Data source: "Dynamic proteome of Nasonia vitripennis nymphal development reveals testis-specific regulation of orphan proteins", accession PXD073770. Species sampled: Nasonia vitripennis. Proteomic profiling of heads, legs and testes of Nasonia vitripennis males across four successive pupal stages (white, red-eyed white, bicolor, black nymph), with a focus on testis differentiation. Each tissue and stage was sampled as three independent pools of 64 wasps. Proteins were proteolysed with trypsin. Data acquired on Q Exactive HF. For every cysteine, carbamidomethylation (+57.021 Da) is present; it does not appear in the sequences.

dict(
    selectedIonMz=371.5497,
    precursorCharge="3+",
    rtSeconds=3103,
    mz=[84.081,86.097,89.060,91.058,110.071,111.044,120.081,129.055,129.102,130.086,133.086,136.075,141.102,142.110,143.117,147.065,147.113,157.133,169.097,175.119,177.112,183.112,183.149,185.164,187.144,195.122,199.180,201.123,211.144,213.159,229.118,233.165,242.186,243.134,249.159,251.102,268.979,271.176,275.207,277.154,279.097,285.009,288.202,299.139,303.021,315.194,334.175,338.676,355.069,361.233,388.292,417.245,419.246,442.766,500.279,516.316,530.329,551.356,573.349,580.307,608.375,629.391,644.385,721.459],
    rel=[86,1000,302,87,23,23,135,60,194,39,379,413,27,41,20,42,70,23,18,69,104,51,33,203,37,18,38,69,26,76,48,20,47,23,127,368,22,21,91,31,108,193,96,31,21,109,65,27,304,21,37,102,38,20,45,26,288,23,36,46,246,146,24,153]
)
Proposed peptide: IDYLGYIKK (50%); or LDYLGYIKK (50%)
The sequence fits with Ile and with Leu.
Neutral mass: 1111.627 Da
Annotation for the leading candidate:
147.113 y(1)
275.207 y(2)
388.292 y(3)
551.356 y(4)
608.375 y(5)
721.459 y(6)
361.233 y(6)++
442.766 y(7)++
500.279 y(8)++
229.118 b(2)
129.102 y(1)-H2O
130.086 y(1)-NH3
201.123 a(2)
334.175 int(YLG)
84.081 immonium K-NH3
86.097 immonium L/I
136.075 immonium Y